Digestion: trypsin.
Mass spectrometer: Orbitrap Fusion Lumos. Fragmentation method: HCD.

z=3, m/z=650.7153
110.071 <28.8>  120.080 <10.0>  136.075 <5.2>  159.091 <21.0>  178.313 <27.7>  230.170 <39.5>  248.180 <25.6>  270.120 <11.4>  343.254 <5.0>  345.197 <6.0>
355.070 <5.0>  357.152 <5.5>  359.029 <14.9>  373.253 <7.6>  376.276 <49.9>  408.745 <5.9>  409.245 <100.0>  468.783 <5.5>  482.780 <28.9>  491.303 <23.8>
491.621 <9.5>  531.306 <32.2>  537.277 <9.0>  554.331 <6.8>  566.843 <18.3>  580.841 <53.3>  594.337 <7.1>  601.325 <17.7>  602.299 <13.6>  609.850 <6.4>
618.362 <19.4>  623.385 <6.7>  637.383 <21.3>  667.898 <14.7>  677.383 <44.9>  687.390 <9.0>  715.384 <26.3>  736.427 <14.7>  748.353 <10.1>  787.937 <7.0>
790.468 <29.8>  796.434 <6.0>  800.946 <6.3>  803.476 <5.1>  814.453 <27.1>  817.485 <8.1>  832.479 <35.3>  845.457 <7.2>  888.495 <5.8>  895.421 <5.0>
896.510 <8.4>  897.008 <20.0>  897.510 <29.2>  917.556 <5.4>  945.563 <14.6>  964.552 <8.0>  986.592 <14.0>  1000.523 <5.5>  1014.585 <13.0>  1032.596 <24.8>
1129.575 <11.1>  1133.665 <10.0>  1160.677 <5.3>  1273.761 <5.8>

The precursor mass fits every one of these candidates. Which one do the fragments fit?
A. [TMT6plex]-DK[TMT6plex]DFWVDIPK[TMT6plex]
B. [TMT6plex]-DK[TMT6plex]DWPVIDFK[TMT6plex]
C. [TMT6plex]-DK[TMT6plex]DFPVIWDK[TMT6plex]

C, [TMT6plex]-DK[TMT6plex]DFPVIWDK[TMT6plex].

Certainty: 99%
Peak identities: imm F (120.08) | imm W (159.09) | cleaved tag (230.17) | b1+ (345.20) | y1+ (376.28) | b3++ (409.25) | b4++ (482.78) | y2+ (491.30) | b5++ (531.31) | b6++ (580.84) | b7++ (637.38) | y3+ (677.38) | b9++ (787.94) | y4+ (790.47) | y9++ (803.48) | b3+ (817.49) | b4+ (964.55) | y6+ (986.59) | y7+ (1133.67) | b6+ (1160.68) | b7+ (1273.76)